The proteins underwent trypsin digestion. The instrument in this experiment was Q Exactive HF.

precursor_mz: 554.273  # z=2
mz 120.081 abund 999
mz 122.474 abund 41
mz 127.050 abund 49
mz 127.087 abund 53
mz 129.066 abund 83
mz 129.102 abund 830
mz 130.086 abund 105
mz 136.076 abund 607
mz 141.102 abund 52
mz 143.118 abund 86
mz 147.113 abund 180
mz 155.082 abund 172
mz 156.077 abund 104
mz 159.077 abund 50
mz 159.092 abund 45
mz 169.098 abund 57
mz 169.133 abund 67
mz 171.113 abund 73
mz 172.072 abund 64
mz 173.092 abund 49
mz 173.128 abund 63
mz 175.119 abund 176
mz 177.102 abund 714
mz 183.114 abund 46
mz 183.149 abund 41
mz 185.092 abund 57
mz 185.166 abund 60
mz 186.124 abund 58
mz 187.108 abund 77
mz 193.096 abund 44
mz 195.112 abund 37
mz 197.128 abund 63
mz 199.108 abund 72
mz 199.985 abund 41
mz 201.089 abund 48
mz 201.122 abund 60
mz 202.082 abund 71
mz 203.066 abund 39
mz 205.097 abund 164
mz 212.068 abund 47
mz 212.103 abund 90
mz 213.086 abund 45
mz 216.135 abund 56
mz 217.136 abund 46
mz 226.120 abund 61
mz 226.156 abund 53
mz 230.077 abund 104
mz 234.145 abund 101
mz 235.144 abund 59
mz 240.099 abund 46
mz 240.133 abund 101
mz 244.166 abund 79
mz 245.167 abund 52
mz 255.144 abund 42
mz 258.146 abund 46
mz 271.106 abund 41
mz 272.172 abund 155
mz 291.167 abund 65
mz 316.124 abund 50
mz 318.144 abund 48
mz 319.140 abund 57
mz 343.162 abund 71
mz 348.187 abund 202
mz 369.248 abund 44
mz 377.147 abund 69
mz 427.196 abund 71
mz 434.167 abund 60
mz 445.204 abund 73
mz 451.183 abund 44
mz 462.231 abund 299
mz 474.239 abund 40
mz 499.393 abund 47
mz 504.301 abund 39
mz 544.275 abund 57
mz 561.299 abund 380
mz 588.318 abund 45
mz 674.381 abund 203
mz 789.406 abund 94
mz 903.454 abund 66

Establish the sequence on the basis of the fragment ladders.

Since the precursor at m/z 554.273 has charge 2+, its neutral mass is 1106.531 Da.

The y ions, taken from the C-terminus, build up from water plus a proton (19.018):
y1 147.113: +128.095 = K
y2 234.145: +87.032 = S
y3 291.167: +57.022 = G
y4 348.187: +57.020 = G
y5 462.231: +114.044 = N
y6 561.299: +99.068 = V
y7 674.381: +113.082 = L/I
y8 789.406: +115.025 = D
y9 903.454: +114.048 = N
Last y -> MH+ (whole peptide): 204.08 = a gap, perhaps F + G

Stepping through the b ions from the N-terminus, beginning from a proton (1.007):
b2 205.097: +204.090 = a gap, perhaps F + G
b3 319.140: +114.043 = N
b4 434.167: +115.027 = D

Result: [gap 204.090]NDLVNGGSK, incomplete where a mass is shown. L stands for leucine or isoleucine, which have the same mass.

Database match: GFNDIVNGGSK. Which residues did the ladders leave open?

204.090 = GF (calculated 204.090)
The peptide's calculated mass is 1106.536 Da.

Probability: 0.99
Annotation:
mz,ion
120.081,immonium F
129.102,y1-H2O
177.102,a2
561.299,y6
462.231,y5
674.381,y7
348.187,y4
147.113,y1
205.097,b2
130.086,y1-NH3
230.077,int(ND)
234.145,y2
789.406,y8
445.204,y5-NH3
343.162,int(NDI)
202.082,int(GGS)
377.147,int(FND)
903.454,y9
291.167,y3
172.072,int(NG)
434.167,b4
544.275,y6-NH3
319.140,b3
216.135,y2-H2O
316.124,int(NGGS)